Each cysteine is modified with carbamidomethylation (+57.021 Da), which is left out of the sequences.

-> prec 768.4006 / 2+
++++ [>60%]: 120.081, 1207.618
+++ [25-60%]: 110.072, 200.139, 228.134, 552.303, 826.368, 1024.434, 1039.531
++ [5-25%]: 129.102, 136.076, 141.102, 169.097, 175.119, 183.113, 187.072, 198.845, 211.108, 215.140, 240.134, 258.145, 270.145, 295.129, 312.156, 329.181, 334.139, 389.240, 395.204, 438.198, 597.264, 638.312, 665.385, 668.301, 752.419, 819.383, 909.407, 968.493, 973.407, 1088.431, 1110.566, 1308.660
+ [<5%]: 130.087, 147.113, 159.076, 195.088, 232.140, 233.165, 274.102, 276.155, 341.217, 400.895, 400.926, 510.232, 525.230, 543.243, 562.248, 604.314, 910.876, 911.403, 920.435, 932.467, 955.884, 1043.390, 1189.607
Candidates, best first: {"NLTPAASESIYLEK": "99%"}
PTMs: none
Calculated monoisotopic mass: 1534.7879 Da
Precursor mass error: -0.8 ppm
Explained intensity: 58%
Bonds covered: 11 of 13
Protein: Putative 4.1 G protein (A0A3Q0KDW0)
Neutral mass: 1534.787 Da
What each peak is:
| m/z | ion |
|---|---|
| 1207.618 | y11 |
| 228.134 | b2 |
| 1039.531 | y9 |
| 200.139 | a2 |
| 552.303 | y4 |
| 211.108 | b2-NH3 |
| 329.181 | b3 |
| 1110.566 | y10 |
| 968.493 | y8 |
| 1308.660 | y12 |
| 169.097 | internal-PA |
| 141.102 | internal-PA-CO |
| 270.145 | internal-TPA |
| 136.076 | imm. Y |
| 240.134 | internal-PAA |
| 752.419 | y6 |
| 129.102 | y1-H2O |
| 389.240 | y3 |
| 638.312 | b7-NH3 |
| 215.140 | internal-LT |
| 665.385 | y5 |
| 312.156 | b3-NH3 |
| 258.145 | y2-H2O |
| 276.155 | y2 |
| 543.243 | internal-PAASES |
| 147.113 | y1 |
| 1189.607 | y11-H2O |
| 159.076 | internal-AS |
| 604.314 | y11^2 |
| 130.087 | y1-NH3 |

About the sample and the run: The sample is from Schistosoma mansoni. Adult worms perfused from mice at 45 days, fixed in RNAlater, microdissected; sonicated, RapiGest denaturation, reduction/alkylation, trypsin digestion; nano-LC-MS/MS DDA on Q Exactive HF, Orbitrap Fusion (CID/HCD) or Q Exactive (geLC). Sample conditions: material: esophageal fragment; time: adult, 45 days after mouse infection. The enzyme used for digestion was trypsin.